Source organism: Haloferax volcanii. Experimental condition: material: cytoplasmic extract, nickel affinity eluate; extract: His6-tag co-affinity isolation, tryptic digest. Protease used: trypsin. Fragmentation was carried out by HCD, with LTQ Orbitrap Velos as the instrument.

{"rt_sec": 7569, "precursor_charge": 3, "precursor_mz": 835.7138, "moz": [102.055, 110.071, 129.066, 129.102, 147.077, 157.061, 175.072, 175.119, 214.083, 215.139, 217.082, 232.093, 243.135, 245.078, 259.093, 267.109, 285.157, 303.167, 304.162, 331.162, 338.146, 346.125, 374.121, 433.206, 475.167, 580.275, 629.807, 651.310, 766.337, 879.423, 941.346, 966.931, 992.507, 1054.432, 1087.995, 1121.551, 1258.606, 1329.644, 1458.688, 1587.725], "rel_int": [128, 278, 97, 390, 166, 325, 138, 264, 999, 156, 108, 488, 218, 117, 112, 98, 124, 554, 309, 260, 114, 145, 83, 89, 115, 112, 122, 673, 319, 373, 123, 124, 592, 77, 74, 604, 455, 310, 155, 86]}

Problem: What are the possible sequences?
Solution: SSGVLETDEEEAHELLDAFEER (prob. 99%)

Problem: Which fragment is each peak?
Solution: 175.12 (y1), 304.16 (y2), 433.21 (y3), 580.28 (y4), 651.31 (y5), 766.34 (y6), 879.42 (y7), 992.51 (y8), 1121.55 (y9), 1258.61 (y10), 629.81 (y10^2+), 1329.64 (y11), 1458.69 (y12), 1587.73 (y13), 966.93 (y16^2+), 1088.00 (y18^2+), 175.07 (b2), 232.09 (b3), 331.16 (b4), 157.06 (b2-H2O), 214.08 (b3-H2O), 147.08 (a2), 303.17 (a4), 215.14 (int(LE-CO)), 217.08 (int(TD)), 243.14 (int(LE)), 245.08 (int(DE)), 259.09 (int(EE)), 267.11 (int(HE)), 338.15 (int(EAH)), 346.13 (int(ETD)), 374.12 (int(DEE)), 475.17 (int(ETDE)), 102.06 (Imm-E), 110.07 (Imm-H)